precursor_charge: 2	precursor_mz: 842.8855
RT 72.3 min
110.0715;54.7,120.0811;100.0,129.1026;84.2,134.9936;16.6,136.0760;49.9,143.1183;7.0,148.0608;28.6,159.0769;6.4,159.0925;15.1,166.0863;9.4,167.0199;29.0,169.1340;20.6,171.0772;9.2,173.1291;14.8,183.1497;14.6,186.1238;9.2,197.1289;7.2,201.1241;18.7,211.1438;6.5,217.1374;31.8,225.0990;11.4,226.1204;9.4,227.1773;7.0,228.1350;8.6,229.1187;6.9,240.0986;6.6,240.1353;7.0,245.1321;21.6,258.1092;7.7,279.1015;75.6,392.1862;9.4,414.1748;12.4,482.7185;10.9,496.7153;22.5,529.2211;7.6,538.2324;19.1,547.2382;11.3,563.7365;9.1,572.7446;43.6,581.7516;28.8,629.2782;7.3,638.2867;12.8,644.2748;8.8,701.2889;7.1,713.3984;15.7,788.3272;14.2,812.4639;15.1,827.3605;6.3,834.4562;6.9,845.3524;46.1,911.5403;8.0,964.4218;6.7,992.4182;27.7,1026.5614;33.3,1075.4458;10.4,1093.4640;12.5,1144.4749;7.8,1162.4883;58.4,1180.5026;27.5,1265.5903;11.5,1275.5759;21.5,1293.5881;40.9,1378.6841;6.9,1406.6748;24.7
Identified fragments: 148.0608: y1 +E | 279.1015: y2 +M | 392.1862: y3 +L | 225.0990: b2 +HS | 644.2748: b7 | 701.2889: b8 +G | 788.3272: b9 +S | 845.3524: b10 +G | 992.4182: b11 +F | 496.7153: b11++ | 1093.4640: b12 +T | 547.2382: b12++ | 1180.5026: b13 +S | 1293.5881: b14 +L | 1406.6748: b15 +L | 414.1748: b10-H2O++ | 1075.4458: b12-H2O | 538.2324: b12-H2O++ | 1162.4883: b13-H2O | 581.7516: b13-H2O++ | 1275.5759: b14-H2O | 638.2867: b14-H2O++ | 964.4218: a11 | 1265.5903: a14 | 1378.6841: a15 | 159.0769: int. GT | 173.1291: int. SL-CO | 201.1241: int. SL | 217.1374: int. LM-CO | 227.1773: int. LL | 245.1321: int. LM | 110.0715: imm(H) | 120.0811: imm(F)
Likeliest peptide: HSFGGGTGSGFTSLLME
Match confidence: confident
Runners-up: none close
Modifications: none | Molecular formula: C73H109N19O25S | Calculated monoisotopic mass: 1683.7563 Da | Precursor mass error: +0.1 ppm | Matched intensity: 62% | Backbone bonds with an ion: 11 of 16 | Measured neutral mass: 1683.756 Da | Order not fixed by the main ion series: H1-S2, F3-T7

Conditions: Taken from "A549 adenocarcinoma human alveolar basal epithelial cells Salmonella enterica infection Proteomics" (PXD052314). Organisms in this study: Escherichia coli and Homo sapiens. Recorded for this sample: strain: A549; material: cells. No protease was used to prepare these peptides. Instrument: Orbitrap Exploris 480; fragmentation: HCD.